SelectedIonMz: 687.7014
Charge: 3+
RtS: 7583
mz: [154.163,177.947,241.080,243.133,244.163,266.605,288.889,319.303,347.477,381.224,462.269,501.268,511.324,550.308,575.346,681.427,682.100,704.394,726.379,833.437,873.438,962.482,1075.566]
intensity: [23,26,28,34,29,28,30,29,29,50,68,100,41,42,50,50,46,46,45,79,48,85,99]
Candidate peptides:
1. (+57.02)-TTQLPQFILEEEISSLR [leaning]
Annotation: b4+ = 501.268; y9+ = 1075.566; y8+ = 962.482; y7+ = 833.437; y4+ = 462.269; y5+ = 575.346; b7+ = 873.438; y6+ = 704.394; b6+ = 726.379; LE internal = 243.133

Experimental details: This one is from Arabidopsis thaliana. The protease used was trypsin.